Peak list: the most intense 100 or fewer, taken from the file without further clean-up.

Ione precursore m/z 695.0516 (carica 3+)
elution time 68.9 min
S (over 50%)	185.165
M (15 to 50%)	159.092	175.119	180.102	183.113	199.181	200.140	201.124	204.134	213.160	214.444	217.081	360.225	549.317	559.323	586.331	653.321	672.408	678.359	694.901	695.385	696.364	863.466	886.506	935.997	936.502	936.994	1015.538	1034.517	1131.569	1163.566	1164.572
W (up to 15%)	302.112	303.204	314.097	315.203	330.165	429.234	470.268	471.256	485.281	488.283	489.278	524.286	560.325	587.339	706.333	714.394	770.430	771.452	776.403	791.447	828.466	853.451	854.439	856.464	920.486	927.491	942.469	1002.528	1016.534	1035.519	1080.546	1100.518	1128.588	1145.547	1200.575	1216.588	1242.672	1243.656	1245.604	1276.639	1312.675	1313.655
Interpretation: VISELNGKNIEDVIAQGVGK (confidence 99%)
Modifications: none | Monoisotopic mass: 2082.1321 Da | Bond coverage: 13 of 19 | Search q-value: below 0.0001 | Observed mass: 2082.133 Da
Interpreted peaks: 204.134 = y2 | 303.204 = y3 | 360.225 = y4 | 488.283 = y5 | 559.323 = y6 | 672.408 = y7 | 886.506 = y9 | 1015.538 = y10 | 1242.672 = y12 | 714.394 = y14++ | 935.997 = y18++ | 213.160 = b2 | 429.234 = b4 | 1312.675 = b12 | 471.256 = y5-NH3 | 927.491 = y18-NH3++ | 185.165 = a2 | 330.165 = int ISE | 560.325 = y6 M+1 | 936.502 = y18++ M+1 | 1016.534 = y10 M+1

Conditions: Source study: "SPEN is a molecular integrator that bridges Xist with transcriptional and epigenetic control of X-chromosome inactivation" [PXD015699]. Source organism: Mus musculus. Sample details: material: nuclear extract; extract: GFP-trap immunoprecipitate. Enzyme used for proteolysis: trypsin. Mass spectrometer: Q Exactive HF-X. Fragmentation method: HCD.